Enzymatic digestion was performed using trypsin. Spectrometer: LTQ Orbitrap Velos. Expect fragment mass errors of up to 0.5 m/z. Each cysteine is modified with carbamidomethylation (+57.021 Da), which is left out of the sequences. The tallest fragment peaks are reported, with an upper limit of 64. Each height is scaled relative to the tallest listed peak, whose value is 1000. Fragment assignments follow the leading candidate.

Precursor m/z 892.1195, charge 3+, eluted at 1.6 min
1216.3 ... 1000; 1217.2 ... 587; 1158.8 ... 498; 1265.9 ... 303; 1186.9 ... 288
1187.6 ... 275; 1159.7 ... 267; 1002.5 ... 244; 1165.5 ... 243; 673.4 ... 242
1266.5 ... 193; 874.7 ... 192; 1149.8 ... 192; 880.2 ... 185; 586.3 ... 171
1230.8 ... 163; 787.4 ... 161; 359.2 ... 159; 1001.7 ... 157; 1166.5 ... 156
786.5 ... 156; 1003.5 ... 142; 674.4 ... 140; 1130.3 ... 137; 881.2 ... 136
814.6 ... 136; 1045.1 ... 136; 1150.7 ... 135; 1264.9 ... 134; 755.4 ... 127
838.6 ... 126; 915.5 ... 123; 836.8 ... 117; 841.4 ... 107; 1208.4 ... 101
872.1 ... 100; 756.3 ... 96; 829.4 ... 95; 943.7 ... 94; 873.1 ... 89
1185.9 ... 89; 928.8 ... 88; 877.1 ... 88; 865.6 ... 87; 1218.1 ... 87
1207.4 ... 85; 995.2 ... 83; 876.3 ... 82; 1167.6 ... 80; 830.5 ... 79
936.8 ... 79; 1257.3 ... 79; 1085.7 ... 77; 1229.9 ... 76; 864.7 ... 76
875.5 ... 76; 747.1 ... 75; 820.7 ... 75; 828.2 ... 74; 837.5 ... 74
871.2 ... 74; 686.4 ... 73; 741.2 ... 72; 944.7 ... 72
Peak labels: y3 (359.2), y5 (586.3), y6 (673.4), y7 (786.5), y8 (915.5), y9 (1002.5), y10 (1165.5), y21++ (1187.6), b8 (841.4), b14++ (755.4), b15++ (836.8), b18++ (1001.7), b19++ (1045.1), b21++ (1158.8), b22++ (1216.3), b23++ (1264.9), b21-H2O++ (1149.8), y6 isotope (674.4), y9 isotope (1003.5), y10 isotope (1166.5)
ID: STLKPEGQQALDQLYSQ(+0.98)LSNLDPK
Chance of being right: 85%
Alternative assignments: none
Modifications: deamidation on Q17 | Molecular formula: C116H188N30O42 | Error: -4.9 ppm | Matched intensity: 45% | Bonds covered: 11 of 23 | Measured neutral mass: 2673.337 Da | Order not fixed by the main ion series: S1-L3, K4-Q8, Q9-L14, N20-L21